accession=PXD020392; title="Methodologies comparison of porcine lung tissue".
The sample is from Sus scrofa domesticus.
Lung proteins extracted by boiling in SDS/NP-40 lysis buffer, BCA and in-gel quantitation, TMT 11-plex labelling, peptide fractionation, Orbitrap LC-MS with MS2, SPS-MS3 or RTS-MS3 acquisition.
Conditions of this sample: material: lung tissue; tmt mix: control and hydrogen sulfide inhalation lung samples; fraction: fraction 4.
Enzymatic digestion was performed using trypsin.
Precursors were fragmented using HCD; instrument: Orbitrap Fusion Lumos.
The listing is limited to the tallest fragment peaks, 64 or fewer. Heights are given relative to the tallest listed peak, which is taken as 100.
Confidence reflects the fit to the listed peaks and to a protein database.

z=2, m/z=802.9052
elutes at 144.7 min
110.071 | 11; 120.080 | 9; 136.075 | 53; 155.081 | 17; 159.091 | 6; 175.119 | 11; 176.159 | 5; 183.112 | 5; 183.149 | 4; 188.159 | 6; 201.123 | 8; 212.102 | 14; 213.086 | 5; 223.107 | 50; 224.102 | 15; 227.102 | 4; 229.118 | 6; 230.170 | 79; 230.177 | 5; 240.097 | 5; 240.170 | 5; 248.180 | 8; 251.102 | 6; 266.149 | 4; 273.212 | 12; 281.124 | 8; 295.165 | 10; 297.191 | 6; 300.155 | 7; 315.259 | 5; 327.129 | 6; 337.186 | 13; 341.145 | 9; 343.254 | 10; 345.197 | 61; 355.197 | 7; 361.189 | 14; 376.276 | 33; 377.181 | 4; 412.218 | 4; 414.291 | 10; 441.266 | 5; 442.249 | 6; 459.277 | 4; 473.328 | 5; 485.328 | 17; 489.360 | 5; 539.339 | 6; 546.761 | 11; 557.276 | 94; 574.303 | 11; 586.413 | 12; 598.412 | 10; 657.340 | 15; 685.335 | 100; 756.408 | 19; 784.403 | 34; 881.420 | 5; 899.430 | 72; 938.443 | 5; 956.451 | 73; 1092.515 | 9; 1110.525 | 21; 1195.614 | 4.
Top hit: (tmt)-DPDQVDGPGLSYL
Est. probability: 0.99
Modified residues: a TMT 6/10/11-plex tag on the N-terminus
Molecular formula: C68[13C]4H110N15[15N]O25
Bonds covered: 9 of 12
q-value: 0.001
Specificity: one end was not made by the enzyme
Assignments: imm. Y 136.08 | internal-GP 155.08 | internal-LS-H2O 183.11 | internal-LS 201.12 | internal-GPG 212.10 | internal-PD 213.09 | internal-SY-CO 223.11 | cleaved tag 230.17 | internal-SY 251.10 | y2 295.17 | internal-DGPG 327.13 | internal-PDQ 341.15 | b1 345.20 | internal-PGLS 355.20 | b2 442.25 | b3 557.28 | a4 657.34 | b4 685.34 | a5 756.41 | b5 784.40 | b6-H2O 881.42 | b6 899.43 | b7-H2O 938.44 | b7 956.45 | b9-H2O 1092.52 | b9 1110.53